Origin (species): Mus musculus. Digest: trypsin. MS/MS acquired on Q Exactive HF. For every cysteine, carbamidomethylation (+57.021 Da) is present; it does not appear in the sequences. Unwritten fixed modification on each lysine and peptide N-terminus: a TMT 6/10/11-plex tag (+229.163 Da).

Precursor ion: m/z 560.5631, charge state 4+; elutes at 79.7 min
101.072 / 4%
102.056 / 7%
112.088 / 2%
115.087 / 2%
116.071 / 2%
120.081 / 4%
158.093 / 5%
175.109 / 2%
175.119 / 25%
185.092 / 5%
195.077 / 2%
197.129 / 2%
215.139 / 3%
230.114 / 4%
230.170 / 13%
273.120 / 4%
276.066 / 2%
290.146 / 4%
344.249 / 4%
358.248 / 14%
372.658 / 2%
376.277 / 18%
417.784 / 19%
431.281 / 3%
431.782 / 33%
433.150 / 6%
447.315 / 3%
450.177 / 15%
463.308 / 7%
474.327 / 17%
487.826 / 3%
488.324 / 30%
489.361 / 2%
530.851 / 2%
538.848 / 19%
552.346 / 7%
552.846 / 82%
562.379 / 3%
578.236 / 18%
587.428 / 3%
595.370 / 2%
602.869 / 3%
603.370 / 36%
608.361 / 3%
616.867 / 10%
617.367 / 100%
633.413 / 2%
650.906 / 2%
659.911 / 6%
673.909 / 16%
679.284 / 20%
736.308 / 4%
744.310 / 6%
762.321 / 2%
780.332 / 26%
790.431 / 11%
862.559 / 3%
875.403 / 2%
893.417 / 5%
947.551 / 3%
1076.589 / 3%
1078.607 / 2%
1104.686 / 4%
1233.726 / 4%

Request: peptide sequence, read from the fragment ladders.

With m/z 560.5631 and charge 4+, the precursor has a neutral mass of 2238.223 Da.

Stepping through the y ions from the C-terminus, beginning from water plus a proton (19.018):
y1 175.119: +156.101 = R
y2 290.146: +115.027 = D
y3 450.177: +160.031 = C(+57.02)
y4 578.236: +128.059 = Q
y5 679.284: +101.048 = T
y6 780.332: +101.048 = T
y7 893.417: +113.085 = L/I
Subtract the last y ion from the whole peptide (MH+): 1345.81 = a gap, not read here

For the b series, read from the N-terminus and start from a proton (1.007):
b1 587.428: +586.421 = K(+229.16) with the terminal +229.16
b3 862.559: +275.131 = a gap (could be F + Q, in either order)
b5 1104.686: +242.127 = a gap (could be E + L/I, in either order)
b6 1233.726: +129.040 = E

Across the two ladders, b 1233.726 to the complement of y 893.417: 113.09 = L/I

Putting the steps together: K<275.131><242.127>ELLTTQCDR. This is not a full sequence. Any L could be I.

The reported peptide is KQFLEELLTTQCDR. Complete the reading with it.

275.131 Da is QF, whose residues add up to 275.127.
242.127 Da is LE, whose residues add up to 242.127.
The peptide's calculated mass is 2238.208 Da.

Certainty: very strong
Assignments: 101.072 imm Q, 102.056 imm E, 112.088 imm R-NH3, 120.081 imm F, 158.093 y1-NH3, 175.119 y1, 197.129 internal-LT-H2O, 215.139 internal-LT, 230.114 internal-TQ, 230.170 intact tag, 273.120 y2-NH3, 276.066 internal-CD, 290.146 y2, 358.248 b2²⁺, 431.782 b3²⁺, 433.150 y3-NH3, 450.177 y3, 488.324 b4²⁺, 552.846 b5²⁺, 578.236 y4, 587.428 b1, 608.361 b6-H2O²⁺, 617.367 b6²⁺, 673.909 b7²⁺, 679.284 y5, 762.321 y6-H2O, 780.332 y6, 862.559 b3, 875.403 y7-H2O, 893.417 y7, 1104.686 b5, 1233.726 b6